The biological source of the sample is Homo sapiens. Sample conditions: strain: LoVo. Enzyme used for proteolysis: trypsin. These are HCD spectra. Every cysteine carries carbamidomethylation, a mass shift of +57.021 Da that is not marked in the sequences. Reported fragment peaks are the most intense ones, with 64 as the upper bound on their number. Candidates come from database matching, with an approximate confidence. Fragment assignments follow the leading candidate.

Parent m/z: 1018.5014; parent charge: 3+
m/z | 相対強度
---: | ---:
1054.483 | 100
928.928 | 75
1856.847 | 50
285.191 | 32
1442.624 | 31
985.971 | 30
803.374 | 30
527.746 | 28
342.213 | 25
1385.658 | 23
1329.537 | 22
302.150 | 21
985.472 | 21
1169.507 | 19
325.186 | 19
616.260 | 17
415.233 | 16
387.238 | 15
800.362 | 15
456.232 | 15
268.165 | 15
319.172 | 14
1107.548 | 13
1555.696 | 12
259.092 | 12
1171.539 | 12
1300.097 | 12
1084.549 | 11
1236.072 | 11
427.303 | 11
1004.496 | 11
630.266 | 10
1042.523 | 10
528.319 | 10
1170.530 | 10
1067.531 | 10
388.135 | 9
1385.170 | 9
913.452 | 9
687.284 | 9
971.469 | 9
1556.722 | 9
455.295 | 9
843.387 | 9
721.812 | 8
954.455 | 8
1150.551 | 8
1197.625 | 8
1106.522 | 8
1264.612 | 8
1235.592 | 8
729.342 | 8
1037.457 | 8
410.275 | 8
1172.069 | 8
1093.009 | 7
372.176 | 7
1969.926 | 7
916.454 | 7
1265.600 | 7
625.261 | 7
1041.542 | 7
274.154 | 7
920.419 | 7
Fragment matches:
1054.483	y9
928.928	y16(2+)
1856.847	y16
285.191	b2
1442.624	y12
985.971	y17(2+) 13C
527.746	y9(2+)
342.213	b3
1329.537	y11
302.150	y3-NH3
985.472	y17(2+)
1169.507	y10
325.186	b3-NH3
616.260	y5
415.233	LPGF internal
456.232	y4
268.165	b2-NH3
319.172	y3
1555.696	y13
259.092	EE internal
1300.097	y22(2+)
1084.549	b9
427.303	a4
528.319	PGFIL internal
1067.531	b9-NH3
388.135	EEE internal
971.469	b8
455.295	b4
843.387	y7
721.812	y12(2+)
1197.625	b10
1106.522	y19(2+)
1235.592	y21(2+)
729.342	y6
1037.457	y9-NH3
372.176	IEE internal
1969.926	y17
920.419	y16-NH3(2+)
Top hit: (+43.01)-LKGIEEEEILPGFILCDPNNLCHSGR (very strong)
Theoretical neutral mass: 3052.4746 Da | Mass error: +2.5 ppm | Backbone bonds with an ion: 18 of 25 | Order not shown by the fragments: L1-K2, P11-F13, P18-N19, S24-R26